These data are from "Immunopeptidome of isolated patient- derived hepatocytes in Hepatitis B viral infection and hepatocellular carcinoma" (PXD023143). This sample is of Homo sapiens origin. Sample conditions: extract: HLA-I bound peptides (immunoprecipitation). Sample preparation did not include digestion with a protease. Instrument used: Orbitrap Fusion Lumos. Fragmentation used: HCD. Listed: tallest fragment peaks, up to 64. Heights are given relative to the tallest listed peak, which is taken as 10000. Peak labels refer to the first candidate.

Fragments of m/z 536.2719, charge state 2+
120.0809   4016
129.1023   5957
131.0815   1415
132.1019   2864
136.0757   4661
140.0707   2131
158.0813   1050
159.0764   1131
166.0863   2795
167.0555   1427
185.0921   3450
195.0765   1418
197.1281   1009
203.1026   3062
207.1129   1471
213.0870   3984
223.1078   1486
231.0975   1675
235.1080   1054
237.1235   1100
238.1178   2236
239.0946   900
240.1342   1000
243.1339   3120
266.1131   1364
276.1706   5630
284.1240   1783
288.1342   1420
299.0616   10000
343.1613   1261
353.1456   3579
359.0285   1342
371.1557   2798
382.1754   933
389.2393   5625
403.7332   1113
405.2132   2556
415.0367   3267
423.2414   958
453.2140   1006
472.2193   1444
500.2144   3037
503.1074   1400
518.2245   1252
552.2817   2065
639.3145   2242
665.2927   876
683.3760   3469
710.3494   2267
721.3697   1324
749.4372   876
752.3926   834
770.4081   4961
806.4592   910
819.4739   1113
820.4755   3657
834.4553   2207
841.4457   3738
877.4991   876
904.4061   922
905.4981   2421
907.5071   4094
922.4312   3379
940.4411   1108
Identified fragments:
* 132.1019 = y1
* 389.2393 = y3
* 683.3760 = y5
* 770.4081 = y6
* 841.4457 = y7
* 231.0975 = b2
* 940.4411 = b8
* 243.1339 = y2-H2O
* 752.3926 = y6-H2O
* 213.0870 = b2-H2O
* 284.1240 = b3-H2O
* 371.1557 = b4-H2O
* 518.2245 = b5-H2O
* 665.2927 = b6-H2O
* 922.4312 = b8-H2O
* 203.1026 = a2
* 382.1754 = int. SFF
* 405.2132 = int. FKE
* 423.2414 = int. FFK
* 453.2140 = int. ASFF
* 552.2817 = int. FFKE
* 120.0809 = immonium F
Suggested sequence: ETASFFKEI
Probability: 0.99
Runners-up: nothing close
Formula: C50H74N10O16 | Calculated monoisotopic mass: 1070.5284 Da | Error: +0.8 ppm | Intensity explained: 37% | Bonds covered: 5 of 8 | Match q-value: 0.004 | From protein: Protein FAM13A (FAM13A, O94988)